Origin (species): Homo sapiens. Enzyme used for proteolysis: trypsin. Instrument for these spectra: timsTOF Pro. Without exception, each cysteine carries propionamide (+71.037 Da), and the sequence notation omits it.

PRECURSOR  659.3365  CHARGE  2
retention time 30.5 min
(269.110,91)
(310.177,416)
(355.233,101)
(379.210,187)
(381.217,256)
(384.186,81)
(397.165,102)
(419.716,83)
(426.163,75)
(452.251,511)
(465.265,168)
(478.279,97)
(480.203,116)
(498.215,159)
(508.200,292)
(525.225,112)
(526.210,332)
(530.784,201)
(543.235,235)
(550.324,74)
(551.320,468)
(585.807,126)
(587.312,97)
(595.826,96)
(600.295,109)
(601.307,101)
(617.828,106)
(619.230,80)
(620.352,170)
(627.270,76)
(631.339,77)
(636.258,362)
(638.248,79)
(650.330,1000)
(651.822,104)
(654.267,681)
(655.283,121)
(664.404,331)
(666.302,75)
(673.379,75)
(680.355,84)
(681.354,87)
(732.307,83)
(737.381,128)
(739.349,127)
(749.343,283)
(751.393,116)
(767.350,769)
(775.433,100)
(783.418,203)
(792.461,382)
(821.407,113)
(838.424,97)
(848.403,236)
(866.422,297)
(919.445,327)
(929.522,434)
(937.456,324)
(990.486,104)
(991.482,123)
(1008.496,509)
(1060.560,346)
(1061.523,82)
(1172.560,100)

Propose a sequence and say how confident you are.
EQMHQLVAAYK
Assignment confidence: 99%

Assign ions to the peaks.
310.177 = y2, 381.217 = y3, 452.251 = y4, 551.320 = y5, 664.404 = y6, 792.461 = y7, 929.522 = y8, 465.265 = y8(2+), 1060.560 = y9, 530.784 = y9(2+), 526.210 = b4, 654.267 = b5, 767.350 = b6, 866.422 = b7, 937.456 = b8, 1008.496 = b9, 775.433 = y7-17, 508.200 = b4-18, 636.258 = b5-18, 749.343 = b6-18, 848.403 = b7-18, 919.445 = b8-18, 990.486 = b9-18, 498.215 = a4, 838.424 = a7, 650.330 = precursor-18(2+), 269.110 = internal MH, 355.233 = internal LVAA, 379.210 = internal HQL, 397.165 = internal QMH, 478.279 = internal HQLV, 525.225 = internal QMHQ, 991.482 = b9-18 iso1